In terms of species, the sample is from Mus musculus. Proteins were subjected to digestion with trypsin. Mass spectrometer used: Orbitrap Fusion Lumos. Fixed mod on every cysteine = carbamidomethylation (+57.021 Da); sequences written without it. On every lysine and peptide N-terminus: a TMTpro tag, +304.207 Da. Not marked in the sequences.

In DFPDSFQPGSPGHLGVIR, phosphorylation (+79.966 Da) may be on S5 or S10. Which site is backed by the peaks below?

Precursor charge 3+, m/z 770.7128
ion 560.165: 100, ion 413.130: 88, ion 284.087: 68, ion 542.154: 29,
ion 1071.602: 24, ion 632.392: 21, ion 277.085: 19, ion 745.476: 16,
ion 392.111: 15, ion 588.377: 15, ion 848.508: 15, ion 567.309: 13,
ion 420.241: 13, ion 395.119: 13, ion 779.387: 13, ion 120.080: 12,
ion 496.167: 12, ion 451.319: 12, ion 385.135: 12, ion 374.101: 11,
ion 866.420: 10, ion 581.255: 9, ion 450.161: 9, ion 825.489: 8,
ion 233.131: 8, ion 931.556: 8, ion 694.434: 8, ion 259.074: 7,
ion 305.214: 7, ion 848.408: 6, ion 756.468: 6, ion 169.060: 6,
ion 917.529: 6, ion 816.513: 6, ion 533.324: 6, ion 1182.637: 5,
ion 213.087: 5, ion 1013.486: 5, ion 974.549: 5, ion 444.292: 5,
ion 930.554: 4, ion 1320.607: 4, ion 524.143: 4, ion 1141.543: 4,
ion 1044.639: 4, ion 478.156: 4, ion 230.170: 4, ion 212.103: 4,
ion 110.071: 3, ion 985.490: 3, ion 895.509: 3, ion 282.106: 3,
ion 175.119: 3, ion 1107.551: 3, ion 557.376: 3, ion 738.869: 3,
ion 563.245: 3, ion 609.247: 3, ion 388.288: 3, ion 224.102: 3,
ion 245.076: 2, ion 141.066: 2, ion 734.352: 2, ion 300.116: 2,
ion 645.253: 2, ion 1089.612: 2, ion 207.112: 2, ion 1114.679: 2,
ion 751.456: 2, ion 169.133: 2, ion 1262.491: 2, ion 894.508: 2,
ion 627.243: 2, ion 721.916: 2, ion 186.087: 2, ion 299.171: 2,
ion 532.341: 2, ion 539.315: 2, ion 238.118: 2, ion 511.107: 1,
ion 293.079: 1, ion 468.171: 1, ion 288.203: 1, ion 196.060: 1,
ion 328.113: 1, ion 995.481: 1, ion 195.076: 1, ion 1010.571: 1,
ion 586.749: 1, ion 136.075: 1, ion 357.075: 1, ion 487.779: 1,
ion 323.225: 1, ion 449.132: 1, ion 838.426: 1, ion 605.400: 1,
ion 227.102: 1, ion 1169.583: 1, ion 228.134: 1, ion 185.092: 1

On the basis of b5 at 866.420, b6 at 1013.486 and b7 at 1141.543, the site that fits is S10, not S5. Answer: S10 (DFPDSFQPGS(ph)PGHLGVIR).

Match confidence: 99%
Ion assignments:
175.119	y1
288.203	y2
444.292	y4
557.376	y5
694.434	y6
751.456	y7
848.508	y8
1169.583	y11
420.241	b1
567.309	b2
779.387	b4
866.420	b5
1013.486	b6
1141.543	b7
917.529	y9-H3PO4
974.549	y10-H3PO4
487.779	y10-H3PO4++
1071.602	y11-H3PO4
848.408	b5-H2O
995.481	b6-H2O
539.315	a2
838.426	a5
985.490	a6
110.071	imm(H)
120.080	imm(F)
305.214	cleaved tag